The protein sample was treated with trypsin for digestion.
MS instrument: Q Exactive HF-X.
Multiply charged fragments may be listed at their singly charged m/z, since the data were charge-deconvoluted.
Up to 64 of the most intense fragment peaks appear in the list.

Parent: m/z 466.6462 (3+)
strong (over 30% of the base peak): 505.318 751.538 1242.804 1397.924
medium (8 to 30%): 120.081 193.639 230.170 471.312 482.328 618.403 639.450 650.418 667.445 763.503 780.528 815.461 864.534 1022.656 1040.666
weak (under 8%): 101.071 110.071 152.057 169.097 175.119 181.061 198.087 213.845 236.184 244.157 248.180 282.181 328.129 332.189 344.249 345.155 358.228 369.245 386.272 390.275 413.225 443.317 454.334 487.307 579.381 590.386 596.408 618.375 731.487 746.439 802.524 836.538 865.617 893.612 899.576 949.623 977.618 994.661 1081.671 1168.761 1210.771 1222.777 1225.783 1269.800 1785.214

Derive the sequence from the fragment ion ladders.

The 3+ precursor ion, m/z 466.6462, has neutral mass 1396.917 Da.

y series read C-terminus first; origin at water plus a proton (19.018):
y2 505.318: +486.300 = a gap, perhaps E + K(+229.16)
y3 618.403: +113.085 = L/I
y4 731.487: +113.084 = L/I
y5 802.524: +71.037 = A
y6 899.576: +97.052 = P
Interval from the last y ion to the full peptide (MH+): 498.35 = a gap, perhaps L/I + R, after taking off the terminal +229.16

Beginning at a proton (1.007), read the b ions from the N-terminus:
b1 386.272: +385.265 = R with the terminal +229.16
b3 596.408: +210.136 = a gap, perhaps L/I + P
b4 667.445: +71.037 = A
b5 780.528: +113.083 = L/I
b6 893.612: +113.084 = L/I
b7 1022.656: +129.044 = E
Interval from the last b ion to the full peptide (MH+ less H2O): 357.26 = K(+229.16)

The complement of y 899.576 lies 113.08 from b 386.272: L/I

Record: peptide (+229.16)-RLPALLEK(+229.16), matched; mass 1396.917 Da, calculated. The ladders do not distinguish L from I.

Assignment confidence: 99%
Fragment assignments: 505.318 [y(2)], 618.403 [y(3)], 731.487 [y(4)], 802.524 [y(5)], 899.576 [y(6)], 386.272 [b(1)], 193.639 [b(1)(2+)], 596.408 [b(3)], 667.445 [b(4)], 780.528 [b(5)], 893.612 [b(6)], 1022.656 [b(7)], 487.307 [y(2)-H2O], 244.157 [y(2)-H2O(2+)], 482.328 [b(2)-NH3], 579.381 [b(3)-NH3], 650.418 [b(4)-NH3], 763.503 [b(5)-NH3], 639.450 [a(4)], 865.617 [a(6)], 994.661 [a(7)], 1397.924 [p], 282.181 [int. LPA], 230.170 [whole tag]